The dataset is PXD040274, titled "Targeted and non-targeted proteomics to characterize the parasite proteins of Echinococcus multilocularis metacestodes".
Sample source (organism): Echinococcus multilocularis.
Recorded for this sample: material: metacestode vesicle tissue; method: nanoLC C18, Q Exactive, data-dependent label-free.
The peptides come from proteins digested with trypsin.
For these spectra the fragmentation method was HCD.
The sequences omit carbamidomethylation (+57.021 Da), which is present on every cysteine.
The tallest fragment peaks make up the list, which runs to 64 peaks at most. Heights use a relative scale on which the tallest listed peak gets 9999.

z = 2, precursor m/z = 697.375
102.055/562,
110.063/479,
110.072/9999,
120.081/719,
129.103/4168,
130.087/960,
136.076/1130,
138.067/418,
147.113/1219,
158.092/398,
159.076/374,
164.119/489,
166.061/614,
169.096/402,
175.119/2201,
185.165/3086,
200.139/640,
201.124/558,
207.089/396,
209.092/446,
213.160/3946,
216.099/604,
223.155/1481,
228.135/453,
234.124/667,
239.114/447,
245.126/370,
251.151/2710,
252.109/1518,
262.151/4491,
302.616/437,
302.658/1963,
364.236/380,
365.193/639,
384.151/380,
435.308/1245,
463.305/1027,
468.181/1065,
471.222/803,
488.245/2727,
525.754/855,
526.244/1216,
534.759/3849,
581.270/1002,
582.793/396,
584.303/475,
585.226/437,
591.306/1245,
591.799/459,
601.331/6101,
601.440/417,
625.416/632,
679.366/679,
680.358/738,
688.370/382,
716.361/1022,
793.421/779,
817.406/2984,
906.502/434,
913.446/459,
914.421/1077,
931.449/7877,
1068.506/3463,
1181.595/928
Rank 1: VLLHNTDLPESR
Confidence: 99%
Competing matches: n/a
PTMs: none; Calculated mass: 1392.7361 Da; Backbone bonds with an ion: 9 of 11; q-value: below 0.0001; Species: Echinococcus multilocularis; Precursor neutral mass: 1392.735 Da
Assignments: [(110.072, "imm(H)"), (931.449, "y8"), (601.331, "y5"), (262.151, "y2"), (213.160, "b2"), (534.759, "y9^2+"), (1068.506, "y9"), (185.165, "a2"), (817.406, "y7"), (488.245, "y4"), (251.151, "int(LH)"), (175.119, "y1"), (252.109, "int(HN)"), (223.155, "int(LH-CO)"), (435.308, "a4"), (591.306, "y10^2+"), (526.244, "y9-NH3^2+"), (914.421, "y8-NH3"), (468.181, "int(HNTD)"), (463.305, "b4"), (716.361, "y6"), (1181.595, "y10"), (525.754, "y9-H2O^2+"), (471.222, "y4-NH3"), (793.421, "b7"), (365.193, "int(LHN)"), (216.099, "int(NT)"), (102.055, "imm(E)"), (584.303, "y5-NH3"), (913.446, "y8-H2O"), (906.502, "b8"), (158.092, "y1-NH3"), (582.793, "y10-NH3^2+"), (688.370, "p-H2O^2+"), (364.236, "int(LLH)"), (245.126, "y2-NH3")]